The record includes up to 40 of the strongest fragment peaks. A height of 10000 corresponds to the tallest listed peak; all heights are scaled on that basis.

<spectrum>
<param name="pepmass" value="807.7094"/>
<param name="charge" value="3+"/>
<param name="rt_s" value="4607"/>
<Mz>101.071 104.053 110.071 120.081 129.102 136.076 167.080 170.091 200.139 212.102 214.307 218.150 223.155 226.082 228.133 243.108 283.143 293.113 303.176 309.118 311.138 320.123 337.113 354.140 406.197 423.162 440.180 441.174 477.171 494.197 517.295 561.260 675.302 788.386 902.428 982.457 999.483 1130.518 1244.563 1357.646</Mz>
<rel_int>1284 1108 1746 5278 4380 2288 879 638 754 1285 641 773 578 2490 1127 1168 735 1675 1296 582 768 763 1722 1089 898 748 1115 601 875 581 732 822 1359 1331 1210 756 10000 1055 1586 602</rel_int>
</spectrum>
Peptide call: D[Dehydrated]QQSAFYEILNMPNLNEEQR
ID confidence: 85%
Modifications: dehydration on D1; Elemental formula: C104H157N29O36S; Mass error: -0.1 ppm; Share of listed intensity explained: 77%; Taxon: Staphylococcus aureus; Observed mass: 2420.106 Da; Order taken from the database: D1-Q2, A5-I9, Q19-R20
Peak labels:
999.483  y8
120.081  F immonium
226.082  b2
136.076  Y immonium
337.113  b3-NH3
293.113  YE internal
1244.563  y10
675.302  y5
788.386  y6
303.176  y2
212.102  PN internal
101.071  Q immonium
902.428  y7
228.133  LN internal
440.180  FYE internal
104.053  M immonium
354.140  b3
1130.518  y9
406.197  YEI internal
561.260  y4
311.138  FY internal
982.457  y8-NH3
200.139  LN-CO internal
423.162  b4-H2O
283.143  FY-CO internal
1357.646  y11
441.174  b4
494.197  b5-H2O

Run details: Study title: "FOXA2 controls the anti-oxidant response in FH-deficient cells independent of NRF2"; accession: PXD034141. Taxon: Mus musculus. Sample conditions: strain: Fh1-/- clone 1 cell line; material: cells; genotype: Fh1 knockout; treatment: normal IgG pull-down; time: 48 hours culture; extract: RIME immunoprecipitation, on-bead tryptic digest. Protein cleavage by trypsin. Instrument used: Q Exactive HF. Fragmentation used: HCD.